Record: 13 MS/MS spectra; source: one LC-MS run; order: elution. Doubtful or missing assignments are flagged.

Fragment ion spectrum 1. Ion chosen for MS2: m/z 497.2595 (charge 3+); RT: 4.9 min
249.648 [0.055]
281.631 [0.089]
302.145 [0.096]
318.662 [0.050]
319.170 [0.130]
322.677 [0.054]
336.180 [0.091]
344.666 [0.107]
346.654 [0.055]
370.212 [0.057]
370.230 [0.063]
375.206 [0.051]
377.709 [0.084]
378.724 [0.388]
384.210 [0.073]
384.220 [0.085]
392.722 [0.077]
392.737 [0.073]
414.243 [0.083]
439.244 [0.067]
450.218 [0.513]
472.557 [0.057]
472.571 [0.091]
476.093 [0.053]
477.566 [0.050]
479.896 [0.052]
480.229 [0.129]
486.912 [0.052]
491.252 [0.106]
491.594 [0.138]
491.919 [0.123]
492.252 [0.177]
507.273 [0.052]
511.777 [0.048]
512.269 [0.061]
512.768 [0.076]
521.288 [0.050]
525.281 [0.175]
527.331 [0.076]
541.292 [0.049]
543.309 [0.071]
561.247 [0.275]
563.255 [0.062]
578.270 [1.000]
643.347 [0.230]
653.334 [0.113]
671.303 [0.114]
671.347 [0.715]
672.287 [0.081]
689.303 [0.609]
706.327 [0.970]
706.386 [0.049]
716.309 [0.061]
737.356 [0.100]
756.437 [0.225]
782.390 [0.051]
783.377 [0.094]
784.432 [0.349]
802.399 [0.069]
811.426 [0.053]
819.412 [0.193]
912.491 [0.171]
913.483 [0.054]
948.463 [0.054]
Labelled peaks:
319.170: y3 +SGR
450.218: y4 +M
578.270: y5 +Q
706.327: y6 +Q
819.412: y7 +I
948.463: y8 +E
414.243: b3 +RKD[+14.0157]
671.347: b5 +QE
336.180: b5++
784.432: b6 +I
392.722: b6++
912.491: b7 +Q
302.145: y3-NH3
561.247: y5-NH3
689.303: y6-NH3
344.666: y6-H2O++
802.399: y7-NH3
525.281: b4-NH3
653.334: b5-H2O
384.210: b6-NH3++
511.777: b8-H2O++
512.269: b8-NH3++
643.347: a5
756.437: a6
491.252: precursor-H2O+++
370.212: int IQQ
512.768: b8-NH3++ iso1
Best candidate: RKD[+14.0157]QEIQQMSGR
Certainty: 50%
Also possible: R[+14.0157]KDQEIQQMSGR (prob. 25%); RK[+14.0157]DQEIQQMSGR (prob. 10%)
The peaks do not settle the modification site.

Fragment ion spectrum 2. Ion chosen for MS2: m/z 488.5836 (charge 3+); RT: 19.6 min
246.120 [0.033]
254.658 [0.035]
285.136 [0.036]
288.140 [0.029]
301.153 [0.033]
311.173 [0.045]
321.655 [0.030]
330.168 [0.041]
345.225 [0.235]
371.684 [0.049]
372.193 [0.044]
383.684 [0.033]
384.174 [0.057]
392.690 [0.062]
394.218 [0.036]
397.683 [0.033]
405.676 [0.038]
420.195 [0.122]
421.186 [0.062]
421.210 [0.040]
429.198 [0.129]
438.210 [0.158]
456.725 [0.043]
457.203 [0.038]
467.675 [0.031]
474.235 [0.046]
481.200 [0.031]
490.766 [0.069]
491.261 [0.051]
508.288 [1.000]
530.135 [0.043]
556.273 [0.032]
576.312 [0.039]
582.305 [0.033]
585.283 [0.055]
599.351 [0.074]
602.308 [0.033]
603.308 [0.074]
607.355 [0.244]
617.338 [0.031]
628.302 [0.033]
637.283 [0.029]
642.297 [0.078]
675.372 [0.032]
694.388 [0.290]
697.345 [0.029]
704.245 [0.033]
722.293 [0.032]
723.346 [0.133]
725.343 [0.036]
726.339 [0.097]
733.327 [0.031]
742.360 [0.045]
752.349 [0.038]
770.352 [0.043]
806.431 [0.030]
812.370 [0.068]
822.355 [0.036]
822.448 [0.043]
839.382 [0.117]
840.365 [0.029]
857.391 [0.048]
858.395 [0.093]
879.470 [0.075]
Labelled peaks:
345.225: y3 +AVR
508.288: y4 +Y
607.355: y5 +V
694.388: y6 +S
822.448: y7 +Q
879.470: y8 +G
582.305: y10++ +HF
301.153: b2 +DK[+57.0215]
438.210: b3 +H
585.283: b4 +F
642.297: b5 +G
321.655: b5++
770.352: b6 +Q
857.391: b7 +S
429.198: b7++
491.261: y4-NH3
420.195: b3-H2O
421.186: b3-NH3
752.349: b6-H2O
839.382: b7-H2O
840.365: b7-NH3
742.360: a6
285.136: int HF
421.210: int SVYA
Best candidate: DK[+57.0215]HFGQSVYAVR
Certainty: 55%
Also possible: [+57.0215]-DKHFGQSVYAVR (prob. 15%)
The peaks do not settle the modification site.

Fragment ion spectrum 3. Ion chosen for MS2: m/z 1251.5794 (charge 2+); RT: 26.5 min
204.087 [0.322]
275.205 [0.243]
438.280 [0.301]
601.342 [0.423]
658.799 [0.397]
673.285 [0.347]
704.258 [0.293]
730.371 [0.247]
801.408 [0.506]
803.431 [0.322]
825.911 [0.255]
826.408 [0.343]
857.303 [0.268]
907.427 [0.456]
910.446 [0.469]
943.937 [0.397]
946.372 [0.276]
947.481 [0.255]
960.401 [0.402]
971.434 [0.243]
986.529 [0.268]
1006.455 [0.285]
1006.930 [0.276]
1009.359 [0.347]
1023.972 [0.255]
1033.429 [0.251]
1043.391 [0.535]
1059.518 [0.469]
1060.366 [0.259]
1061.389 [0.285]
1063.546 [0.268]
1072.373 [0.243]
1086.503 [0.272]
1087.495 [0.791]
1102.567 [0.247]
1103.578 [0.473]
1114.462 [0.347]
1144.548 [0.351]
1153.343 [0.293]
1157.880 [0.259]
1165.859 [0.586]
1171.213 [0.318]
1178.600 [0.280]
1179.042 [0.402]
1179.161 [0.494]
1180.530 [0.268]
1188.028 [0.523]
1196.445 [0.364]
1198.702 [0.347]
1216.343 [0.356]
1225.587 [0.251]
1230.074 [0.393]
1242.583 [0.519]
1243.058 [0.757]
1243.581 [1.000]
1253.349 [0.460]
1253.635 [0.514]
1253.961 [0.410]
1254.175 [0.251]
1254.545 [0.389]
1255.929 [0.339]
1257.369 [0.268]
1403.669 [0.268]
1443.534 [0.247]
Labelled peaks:
275.205: y2 +KK
601.342: y4 +YY
730.371: y5 +E
801.408: y6 +A
826.408: b7
1114.462: b18++
1242.583: precursor-H2O++
1243.058: precursor-NH3++
Best candidate: VTEDRPQNMTE[+14.0157]EEQAEYYKK
Certainty: 10%
Also possible: VTEDRPQNMTEE[+14.0157]EQAEYYKK (prob. 10%); VTEDRPQNMTEEE[+14.0157]QAEYYKK (prob. 10%); VTED[+14.0157]RPQNMTEEEQAEYYKK (prob. 5%)
The peaks do not settle the modification site.

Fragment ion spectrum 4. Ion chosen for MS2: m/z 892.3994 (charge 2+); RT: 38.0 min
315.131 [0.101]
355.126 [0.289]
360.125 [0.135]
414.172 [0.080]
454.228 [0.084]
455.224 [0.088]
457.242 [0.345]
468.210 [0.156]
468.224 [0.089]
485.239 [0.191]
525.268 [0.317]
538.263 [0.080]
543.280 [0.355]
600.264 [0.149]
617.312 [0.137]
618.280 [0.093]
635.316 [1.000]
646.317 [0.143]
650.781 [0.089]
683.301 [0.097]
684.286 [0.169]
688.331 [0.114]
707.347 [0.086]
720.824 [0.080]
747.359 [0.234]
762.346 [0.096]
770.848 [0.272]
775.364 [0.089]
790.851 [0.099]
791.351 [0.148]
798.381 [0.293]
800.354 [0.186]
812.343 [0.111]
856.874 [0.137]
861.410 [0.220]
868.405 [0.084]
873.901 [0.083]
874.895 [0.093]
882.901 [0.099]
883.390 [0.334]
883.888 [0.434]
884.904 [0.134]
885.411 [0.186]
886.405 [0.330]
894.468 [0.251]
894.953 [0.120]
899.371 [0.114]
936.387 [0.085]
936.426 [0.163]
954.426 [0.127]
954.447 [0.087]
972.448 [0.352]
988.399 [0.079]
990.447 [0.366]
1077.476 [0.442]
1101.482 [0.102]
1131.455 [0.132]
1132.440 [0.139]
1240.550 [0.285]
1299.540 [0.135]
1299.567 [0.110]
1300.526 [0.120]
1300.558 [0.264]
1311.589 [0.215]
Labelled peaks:
538.263: y4
635.316: y5 +P
798.381: y6 +Y
885.411: y7 +S
972.448: y8 +S
1101.482: y9 +E
1299.540: y11 +DT[-18.0106]
856.874: y15++
315.131: b3 +ANE
485.239: b5 +GI
600.264: b6 +D
683.301: b7 +T[-18.0106]
812.343: b8 +E
899.371: b9 +S
617.312: y5-H2O
954.426: y8-H2O
790.851: y14-H2O++
355.126: b4-NH3
468.210: b5-NH3
1131.455: b11-H2O
1132.440: b11-NH3
457.242: a5
883.390: precursor-H2O++
883.888: precursor-NH3++
791.351: y14-H2O++ iso1
Best candidate: ANEGIDT[-18.0106]ESSYPYEAR
Certainty: 80%
Also possible: ANEGIDTE[-18.0106]SSYPYEAR (prob. 5%)
The peaks do not settle the modification site.

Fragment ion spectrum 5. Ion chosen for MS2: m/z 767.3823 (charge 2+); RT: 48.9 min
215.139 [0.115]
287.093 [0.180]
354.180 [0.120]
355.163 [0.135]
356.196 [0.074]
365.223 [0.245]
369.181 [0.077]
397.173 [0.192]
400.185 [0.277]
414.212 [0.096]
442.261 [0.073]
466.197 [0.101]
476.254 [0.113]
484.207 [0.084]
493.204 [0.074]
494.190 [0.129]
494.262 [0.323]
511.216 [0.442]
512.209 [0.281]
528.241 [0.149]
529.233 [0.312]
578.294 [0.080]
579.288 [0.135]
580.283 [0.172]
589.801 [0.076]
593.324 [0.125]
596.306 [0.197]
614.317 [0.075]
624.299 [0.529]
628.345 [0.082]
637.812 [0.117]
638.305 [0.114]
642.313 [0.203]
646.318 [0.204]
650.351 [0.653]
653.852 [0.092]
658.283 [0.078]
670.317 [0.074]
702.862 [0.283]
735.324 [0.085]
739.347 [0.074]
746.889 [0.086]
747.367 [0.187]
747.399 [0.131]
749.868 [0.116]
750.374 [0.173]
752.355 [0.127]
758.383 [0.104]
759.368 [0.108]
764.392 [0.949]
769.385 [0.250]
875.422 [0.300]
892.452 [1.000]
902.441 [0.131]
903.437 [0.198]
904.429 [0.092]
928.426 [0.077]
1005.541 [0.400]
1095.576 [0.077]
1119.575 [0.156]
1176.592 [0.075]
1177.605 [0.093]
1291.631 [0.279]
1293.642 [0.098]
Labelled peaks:
365.223: y3 +FAK
494.262: y4 +E
593.324: y5 +V
650.351: y6 +G
764.392: y7 +N
892.452: y8 +Q
1005.541: y9 +I
1119.575: y10 +N
1176.592: y11 +G
1291.631: y12 +N[+0.9840]
646.318: y12++
702.862: y13++ +L
529.233: b5
642.313: b6 +I
476.254: y4-H2O
747.367: y7-NH3
875.422: y8-NH3
580.283: y11-NH3++
637.812: y12-NH3++
397.173: b4-H2O
511.216: b5-H2O
624.299: b6-H2O
752.355: b7-H2O
215.139: a2
614.317: a6
758.383: precursor-H2O++
356.196: int NIQ
400.185: int LN[+0.9840]GN
1177.605: y11 iso1
Best candidate: ELN[+0.9840]GNIQNGVEFAK
Certainty: 98%

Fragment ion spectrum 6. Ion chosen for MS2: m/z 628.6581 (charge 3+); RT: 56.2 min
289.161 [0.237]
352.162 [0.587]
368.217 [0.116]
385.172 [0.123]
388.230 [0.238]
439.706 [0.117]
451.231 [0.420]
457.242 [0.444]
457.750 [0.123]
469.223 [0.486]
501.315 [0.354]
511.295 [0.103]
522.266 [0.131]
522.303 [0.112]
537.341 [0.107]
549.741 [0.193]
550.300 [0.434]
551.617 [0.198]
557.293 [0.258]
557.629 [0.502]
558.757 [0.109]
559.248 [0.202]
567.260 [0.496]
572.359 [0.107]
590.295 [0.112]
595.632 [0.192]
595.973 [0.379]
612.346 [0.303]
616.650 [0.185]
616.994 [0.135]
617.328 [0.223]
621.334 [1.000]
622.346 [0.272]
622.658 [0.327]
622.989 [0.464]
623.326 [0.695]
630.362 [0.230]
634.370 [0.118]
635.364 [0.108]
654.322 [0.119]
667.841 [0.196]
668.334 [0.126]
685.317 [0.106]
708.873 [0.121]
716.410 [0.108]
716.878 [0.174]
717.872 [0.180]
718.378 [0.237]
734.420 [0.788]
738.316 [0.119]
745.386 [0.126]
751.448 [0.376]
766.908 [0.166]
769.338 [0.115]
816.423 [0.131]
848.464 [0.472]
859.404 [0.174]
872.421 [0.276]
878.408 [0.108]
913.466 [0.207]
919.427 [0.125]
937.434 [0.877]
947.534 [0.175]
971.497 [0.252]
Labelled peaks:
289.161: y2 +NR
388.230: y3 +V
501.315: y4 +I
630.362: y5 +E
769.338: y6 +D[+23.9581]
385.172: y6++
937.434: y8 +PA
469.223: y8++
667.841: y12++
766.908: y14++ +VV
557.293: y15+++ +H
595.632: y16+++ +D
352.162: b3 +VDH
451.231: b4 +V
550.300: b5 +V
621.334: b6 +A
734.420: b7 +L
848.464: b8 +N
947.534: b9 +V
612.346: y5-H2O
919.427: y8-H2O
567.260: y10-NH3++
716.410: b7-H2O
522.303: a5
622.658: precursor-H2O+++
622.989: precursor-NH3+++
557.629: y15+++ iso1
623.326: precursor-NH3+++ iso1
Best candidate: VDHVVALNVPADEIVNR, carrying an aluminium ion in place of three protons (+23.958 Da) at an undetermined site
Certainty: 90%

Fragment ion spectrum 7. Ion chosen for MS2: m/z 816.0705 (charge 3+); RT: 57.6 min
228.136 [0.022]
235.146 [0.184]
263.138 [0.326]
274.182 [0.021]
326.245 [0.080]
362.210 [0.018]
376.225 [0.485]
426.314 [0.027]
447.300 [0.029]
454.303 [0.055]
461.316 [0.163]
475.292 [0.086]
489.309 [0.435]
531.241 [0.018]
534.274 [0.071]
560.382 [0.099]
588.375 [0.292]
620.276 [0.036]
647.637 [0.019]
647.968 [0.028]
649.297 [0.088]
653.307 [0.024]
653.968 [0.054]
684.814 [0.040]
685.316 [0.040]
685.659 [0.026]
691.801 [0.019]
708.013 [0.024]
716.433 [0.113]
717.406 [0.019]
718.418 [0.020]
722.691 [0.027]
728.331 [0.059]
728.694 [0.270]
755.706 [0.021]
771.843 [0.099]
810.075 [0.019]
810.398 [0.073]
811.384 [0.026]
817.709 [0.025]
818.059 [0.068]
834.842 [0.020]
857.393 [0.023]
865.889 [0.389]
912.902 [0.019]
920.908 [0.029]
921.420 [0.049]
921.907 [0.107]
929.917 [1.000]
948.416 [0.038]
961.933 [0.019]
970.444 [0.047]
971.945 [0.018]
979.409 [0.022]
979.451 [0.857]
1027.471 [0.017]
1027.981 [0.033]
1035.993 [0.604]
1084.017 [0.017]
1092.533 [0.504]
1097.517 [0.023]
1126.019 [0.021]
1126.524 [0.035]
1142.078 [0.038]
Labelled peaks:
948.416: y8
684.814: y11++ +SYR[+14.0157]
728.331: y12++ +S
771.843: y13++ +S
865.889: y15++ +TS
929.917: y16++ +Q
979.451: y17++ +V
1035.993: y18++ +L
1092.533: y19++ +L
728.694: y19+++
1142.078: y20++ +V
263.138: b2 +YV
376.225: b3 +L
489.309: b4 +L
588.375: b5 +V
716.433: b6 +Q
920.908: y16-H2O++
921.420: y16-NH3++
970.444: y17-H2O++
1027.471: y18-NH3++
1084.017: y19-NH3++
235.146: a2
461.316: a4
560.382: a5
810.075: precursor-H2O+++
810.398: precursor-NH3+++
228.136: int VQ
326.245: int VLL
454.303: int LLVQ
685.316: y11++ iso1
1027.981: y18-NH3++ iso1
Best candidate: YVLLVQTSSSSYR[+14.0157]P[+15.9949]GDDMELR
Certainty: 55%
Also possible: YVLLVQTSSSSYR[+14.0157]PGDDM[+15.9949]ELR (prob. 25%)
The peaks do not settle the modification site.

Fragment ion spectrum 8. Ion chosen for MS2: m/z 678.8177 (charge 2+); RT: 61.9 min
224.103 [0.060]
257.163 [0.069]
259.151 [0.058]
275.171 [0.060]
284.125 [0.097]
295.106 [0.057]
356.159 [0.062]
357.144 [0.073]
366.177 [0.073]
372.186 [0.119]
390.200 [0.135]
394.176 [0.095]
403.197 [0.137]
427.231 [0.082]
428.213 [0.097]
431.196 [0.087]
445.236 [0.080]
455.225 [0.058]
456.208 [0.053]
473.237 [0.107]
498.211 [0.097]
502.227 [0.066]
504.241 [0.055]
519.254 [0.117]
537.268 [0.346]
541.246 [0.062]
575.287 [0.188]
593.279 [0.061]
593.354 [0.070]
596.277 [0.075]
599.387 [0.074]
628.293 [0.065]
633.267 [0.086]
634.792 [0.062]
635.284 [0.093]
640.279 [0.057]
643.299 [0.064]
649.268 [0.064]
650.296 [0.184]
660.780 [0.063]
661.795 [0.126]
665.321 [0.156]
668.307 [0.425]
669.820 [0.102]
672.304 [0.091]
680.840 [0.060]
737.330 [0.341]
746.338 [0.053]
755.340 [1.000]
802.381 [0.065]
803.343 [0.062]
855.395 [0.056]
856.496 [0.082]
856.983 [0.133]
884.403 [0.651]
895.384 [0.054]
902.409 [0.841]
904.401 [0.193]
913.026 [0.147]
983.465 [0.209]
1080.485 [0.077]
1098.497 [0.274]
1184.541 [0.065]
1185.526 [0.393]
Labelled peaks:
275.171: y2 +QK
390.200: y3 +D
537.268: y4 +F
668.307: y5 +M
737.330: y6 +S[-18.0106]
884.403: y7 +F
983.465: y8 +V
1184.541: y10 +SN
643.299: y11++ +T
473.237: b5
257.163: y2-H2O
372.186: y3-H2O
519.254: y4-H2O
650.296: y5-H2O
1080.485: y9-NH3
634.792: y11-NH3++
356.159: b4-H2O
357.144: b4-NH3
455.225: b5-H2O
456.208: b5-NH3
672.304: b7-NH3
803.343: b8-NH3
669.820: precursor-H2O++
Best candidate: ATSNVFS[-18.0106]MFDQK
Certainty: 70%

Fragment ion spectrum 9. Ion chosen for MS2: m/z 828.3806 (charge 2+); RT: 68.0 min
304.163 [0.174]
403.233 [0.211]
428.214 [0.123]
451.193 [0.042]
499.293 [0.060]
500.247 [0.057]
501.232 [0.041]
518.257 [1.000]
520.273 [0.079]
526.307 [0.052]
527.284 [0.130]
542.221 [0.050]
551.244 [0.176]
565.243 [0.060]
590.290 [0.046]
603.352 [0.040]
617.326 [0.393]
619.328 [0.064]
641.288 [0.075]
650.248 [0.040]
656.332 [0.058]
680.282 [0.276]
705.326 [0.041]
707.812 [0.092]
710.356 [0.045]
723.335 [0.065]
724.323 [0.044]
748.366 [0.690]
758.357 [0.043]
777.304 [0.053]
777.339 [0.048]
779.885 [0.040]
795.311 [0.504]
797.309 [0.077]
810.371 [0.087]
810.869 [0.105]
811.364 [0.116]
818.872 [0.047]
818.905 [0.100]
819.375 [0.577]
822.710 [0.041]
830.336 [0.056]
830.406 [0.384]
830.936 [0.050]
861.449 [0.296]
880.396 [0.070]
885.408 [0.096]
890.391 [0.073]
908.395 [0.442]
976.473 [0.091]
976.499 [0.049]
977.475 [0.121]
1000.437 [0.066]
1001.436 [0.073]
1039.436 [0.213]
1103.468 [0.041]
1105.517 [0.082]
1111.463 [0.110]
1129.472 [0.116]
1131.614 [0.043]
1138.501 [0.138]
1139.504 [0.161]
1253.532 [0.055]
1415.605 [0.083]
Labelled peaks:
304.163: y2 +ER
403.233: y3 +V
518.257: y4 +D
617.326: y5 +V
748.366: y6 +M
861.449: y7 +L
976.473: y8 +D
1129.472: y9 +E[+23.9581]
565.243: y9++
707.812: y12++ +GEV
428.214: b4
527.284: b5 +V
680.282: b6 +E[+23.9581]
795.311: b7 +D
908.395: b8 +L
1039.436: b9 +M
1138.501: b10 +V
1253.532: b11 +D
500.247: y4-H2O
501.232: y4-NH3
1111.463: y9-H2O
777.304: b7-H2O
890.391: b8-H2O
880.396: a8
819.375: precursor-H2O++
1139.504: b10 iso1
Best candidate: LQGEVEDLMVDVER with an aluminium ion in place of three protons (+23.958 Da); the site is not settled
Certainty: 90%

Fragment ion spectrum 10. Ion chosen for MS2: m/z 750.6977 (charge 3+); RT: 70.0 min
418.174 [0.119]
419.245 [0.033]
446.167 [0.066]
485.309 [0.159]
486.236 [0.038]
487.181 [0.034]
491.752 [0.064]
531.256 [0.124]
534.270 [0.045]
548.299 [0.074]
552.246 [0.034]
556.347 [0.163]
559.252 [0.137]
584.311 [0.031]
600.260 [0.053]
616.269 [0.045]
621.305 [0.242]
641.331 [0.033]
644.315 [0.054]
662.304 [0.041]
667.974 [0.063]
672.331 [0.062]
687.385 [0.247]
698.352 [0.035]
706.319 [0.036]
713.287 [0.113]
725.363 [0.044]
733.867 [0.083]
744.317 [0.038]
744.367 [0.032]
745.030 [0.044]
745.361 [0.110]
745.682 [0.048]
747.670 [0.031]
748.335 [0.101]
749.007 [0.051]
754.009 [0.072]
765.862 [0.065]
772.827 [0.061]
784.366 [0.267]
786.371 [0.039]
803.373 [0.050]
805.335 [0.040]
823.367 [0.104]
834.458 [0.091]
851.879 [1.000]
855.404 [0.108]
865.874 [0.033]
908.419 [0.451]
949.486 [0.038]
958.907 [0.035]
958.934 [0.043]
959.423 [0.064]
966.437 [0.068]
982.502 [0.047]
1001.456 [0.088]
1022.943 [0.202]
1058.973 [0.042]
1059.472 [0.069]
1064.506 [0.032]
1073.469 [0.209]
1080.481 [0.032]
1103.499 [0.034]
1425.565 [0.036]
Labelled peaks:
419.245: y3 +MLR
534.270: y4 +N[+0.9840]
621.305: y5 +S
784.366: y6 +Y
855.404: y7 +A
982.502: b9
491.752: b9++
548.299: b10++ +I
641.331: b12++ +AD
698.352: b13++ +N
733.867: b14++ +A
725.363: b14-NH3++
745.030: precursor-NH3+++
745.361: precursor-NH3+++ iso1
Best candidate: TEVAPHLYAIADNAYSN[+0.9840]MLR
Certainty: 90%

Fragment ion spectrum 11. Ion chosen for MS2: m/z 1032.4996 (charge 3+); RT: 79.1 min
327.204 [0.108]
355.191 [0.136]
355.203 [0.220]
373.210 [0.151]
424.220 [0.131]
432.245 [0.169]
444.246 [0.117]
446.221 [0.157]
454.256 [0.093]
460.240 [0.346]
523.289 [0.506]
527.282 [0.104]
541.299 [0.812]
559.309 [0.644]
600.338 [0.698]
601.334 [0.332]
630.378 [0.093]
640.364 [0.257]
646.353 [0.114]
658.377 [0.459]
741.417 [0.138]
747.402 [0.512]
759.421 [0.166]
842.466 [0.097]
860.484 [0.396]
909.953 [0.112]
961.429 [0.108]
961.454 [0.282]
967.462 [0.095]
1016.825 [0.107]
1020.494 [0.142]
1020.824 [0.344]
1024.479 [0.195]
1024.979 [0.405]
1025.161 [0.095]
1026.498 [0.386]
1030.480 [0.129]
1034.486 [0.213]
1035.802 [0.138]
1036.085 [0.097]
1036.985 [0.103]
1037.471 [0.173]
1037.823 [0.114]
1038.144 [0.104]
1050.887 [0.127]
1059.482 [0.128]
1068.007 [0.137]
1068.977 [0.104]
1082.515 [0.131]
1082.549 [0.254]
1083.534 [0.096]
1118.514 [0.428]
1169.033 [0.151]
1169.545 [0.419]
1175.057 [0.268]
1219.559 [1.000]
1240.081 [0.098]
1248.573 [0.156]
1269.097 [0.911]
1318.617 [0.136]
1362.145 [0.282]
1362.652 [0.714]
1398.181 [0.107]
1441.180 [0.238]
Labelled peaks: nothing assigned
Best candidate: no reliable match

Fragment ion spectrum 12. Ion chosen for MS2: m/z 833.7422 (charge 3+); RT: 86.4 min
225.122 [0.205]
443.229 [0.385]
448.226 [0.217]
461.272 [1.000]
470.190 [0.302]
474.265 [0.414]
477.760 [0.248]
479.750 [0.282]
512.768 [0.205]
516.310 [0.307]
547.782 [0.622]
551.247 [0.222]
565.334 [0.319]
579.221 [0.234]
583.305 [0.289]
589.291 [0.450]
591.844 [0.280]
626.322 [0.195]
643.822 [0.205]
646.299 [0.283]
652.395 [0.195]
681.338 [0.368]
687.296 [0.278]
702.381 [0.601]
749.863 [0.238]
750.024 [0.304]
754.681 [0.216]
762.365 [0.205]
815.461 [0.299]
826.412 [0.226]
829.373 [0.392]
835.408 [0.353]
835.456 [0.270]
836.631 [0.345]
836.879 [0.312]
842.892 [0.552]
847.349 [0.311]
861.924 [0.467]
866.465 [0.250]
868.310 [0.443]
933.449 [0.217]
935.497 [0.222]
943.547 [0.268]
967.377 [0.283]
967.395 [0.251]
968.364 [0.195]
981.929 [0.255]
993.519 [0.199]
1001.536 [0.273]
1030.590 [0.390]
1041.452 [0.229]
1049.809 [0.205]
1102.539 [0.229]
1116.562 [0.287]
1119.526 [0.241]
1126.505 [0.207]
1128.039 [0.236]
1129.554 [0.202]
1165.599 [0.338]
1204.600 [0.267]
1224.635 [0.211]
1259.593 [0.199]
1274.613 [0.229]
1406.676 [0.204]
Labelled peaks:
474.265: y4
589.291: y5 +D
702.381: y6 +L
815.461: y7 +L
1001.536: y8 +W
1116.562: y9 +D
681.338: b6
547.782: b10++
1165.599: b11 +A
583.305: b11++
749.863: b14++ +MSD
842.892: b15++ +W
Best candidate: QHNISTTQALAMSDWLLDVD[+14.0157]AR
Certainty: 35%

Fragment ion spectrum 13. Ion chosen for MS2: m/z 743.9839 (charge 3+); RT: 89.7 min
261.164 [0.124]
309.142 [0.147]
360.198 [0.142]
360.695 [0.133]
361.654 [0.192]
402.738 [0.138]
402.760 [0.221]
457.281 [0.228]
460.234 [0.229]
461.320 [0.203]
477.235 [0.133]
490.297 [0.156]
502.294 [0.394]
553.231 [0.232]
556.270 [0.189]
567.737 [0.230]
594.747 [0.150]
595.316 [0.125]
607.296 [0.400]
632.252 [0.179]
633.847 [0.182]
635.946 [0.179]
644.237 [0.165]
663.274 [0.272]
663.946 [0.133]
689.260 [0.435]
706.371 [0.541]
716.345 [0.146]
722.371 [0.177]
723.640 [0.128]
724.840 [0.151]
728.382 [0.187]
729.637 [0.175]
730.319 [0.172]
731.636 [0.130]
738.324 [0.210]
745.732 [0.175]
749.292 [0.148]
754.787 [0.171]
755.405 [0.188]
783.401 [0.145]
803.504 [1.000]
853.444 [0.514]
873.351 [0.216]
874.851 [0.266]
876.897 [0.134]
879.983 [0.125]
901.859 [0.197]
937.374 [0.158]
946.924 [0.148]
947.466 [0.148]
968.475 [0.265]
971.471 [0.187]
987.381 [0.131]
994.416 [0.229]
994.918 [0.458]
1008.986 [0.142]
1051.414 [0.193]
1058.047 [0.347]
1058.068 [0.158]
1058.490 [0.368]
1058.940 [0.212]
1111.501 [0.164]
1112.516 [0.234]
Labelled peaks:
490.297: y4
706.371: y6 +SE
853.444: y7 +F
968.475: y8 +D
873.351: y14++
994.416: y16++ +IE
1058.940: y17++ +E
738.324: precursor-NH3+++
994.918: y16++ iso1
Best candidate: IEIESFFDNEDFSETLTR + a calcium ion in place of two protons (+37.947 Da) (site open)
Certainty: 40%

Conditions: The sample comes from Adineta vaga. Sample details: material: whole animal soluble protein extract. The enzyme used for digestion was trypsin. Which instrument? timsTOF Pro.